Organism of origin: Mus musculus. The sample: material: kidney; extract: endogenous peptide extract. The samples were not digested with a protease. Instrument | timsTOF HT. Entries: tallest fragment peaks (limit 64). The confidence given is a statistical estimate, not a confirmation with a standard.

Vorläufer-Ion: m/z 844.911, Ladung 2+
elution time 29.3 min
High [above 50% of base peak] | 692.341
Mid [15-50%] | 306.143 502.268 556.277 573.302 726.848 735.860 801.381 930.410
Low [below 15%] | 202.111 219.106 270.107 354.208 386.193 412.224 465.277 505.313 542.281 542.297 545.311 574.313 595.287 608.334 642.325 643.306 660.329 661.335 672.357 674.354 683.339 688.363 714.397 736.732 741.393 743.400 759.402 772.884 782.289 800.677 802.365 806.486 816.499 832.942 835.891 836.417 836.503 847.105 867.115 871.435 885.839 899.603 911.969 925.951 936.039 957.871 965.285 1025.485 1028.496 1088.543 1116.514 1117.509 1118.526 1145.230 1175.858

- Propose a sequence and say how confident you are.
  AFSPVASVESASGETLH
Posterior probability: 99%

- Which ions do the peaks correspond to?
  y5 at 556.277 | y6 at 643.306 | y8 at 801.381 | y9 at 930.410 | y11 at 1116.514 | y14^2 at 692.341 | y15^2 at 735.860 | b3 at 306.143 | b5 at 502.268 | b6 at 573.302 | b7 at 660.329 | b8 at 759.402 | y14-H2O^2 at 683.339 | y15-H2O^2 at 726.848 | b7-H2O at 642.325 | b8-H2O at 741.393 | b11-H2O at 1028.496 | a6 at 545.311 | p-H2O^2 at 835.891 | y11 13C at 1117.509

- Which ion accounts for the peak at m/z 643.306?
  m/z 643.306 represents y6, namely the last 6 residues (SGETLH), charge 1+.

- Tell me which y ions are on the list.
  y5, y6, y8, y9, y11, y14 and y15.

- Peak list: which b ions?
  b3, b5, b6, b7 and b8.